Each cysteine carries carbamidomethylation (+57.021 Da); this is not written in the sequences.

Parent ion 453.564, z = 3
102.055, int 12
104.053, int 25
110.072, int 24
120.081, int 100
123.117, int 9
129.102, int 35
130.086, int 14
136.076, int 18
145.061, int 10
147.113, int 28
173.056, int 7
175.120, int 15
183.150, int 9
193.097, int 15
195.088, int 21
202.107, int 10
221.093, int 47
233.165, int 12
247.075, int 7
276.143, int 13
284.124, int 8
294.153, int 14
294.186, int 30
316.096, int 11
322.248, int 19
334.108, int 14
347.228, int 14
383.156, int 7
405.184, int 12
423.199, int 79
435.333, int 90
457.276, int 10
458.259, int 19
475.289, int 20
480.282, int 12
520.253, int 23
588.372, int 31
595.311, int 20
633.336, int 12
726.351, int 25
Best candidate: HGVEPIMDSVFK (0.99)
Mods: none; Chemical formula: C61H95N15O18S; Calculated mass: 1357.6700 Da; Explained intensity: 56%; Bonds covered: 8 of 11; Measured neutral mass: 1357.670 Da
Fragment annotation: 102.055 (Imm-E) | 104.053 (Imm-M) | 110.072 (Imm-H) | 120.081 (Imm-F) | 129.102 (y1-18) | 130.086 (y1-17) | 147.113 (y1) | 195.088 (b2) | 247.075 (MD internal) | 276.143 (b3-18) | 294.153 (b3) | 316.096 (MDS-18 internal) | 334.108 (MDS internal) | 405.184 (b4-18) | 423.199 (b4) | 480.282 (y4) | 520.253 (b5) | 595.311 (y5) | 633.336 (b6) | 726.351 (y6)

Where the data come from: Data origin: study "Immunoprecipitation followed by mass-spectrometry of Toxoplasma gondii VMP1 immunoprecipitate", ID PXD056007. The sample analysed here came from Toxoplasma gondii RH. The sample: strain: RH TIR1; material: tachyzoites grown in human foreskin fibroblasts; genotype: VMP1 auxin-inducible degron, HA-tagged; treatment: no auxin (IAA); time: 48 h post-infection; extract: anti-HA immunoprecipitate. Proteolytic enzyme: trypsin. Fragmentation was carried out by HCD, with Q Exactive HF as the instrument.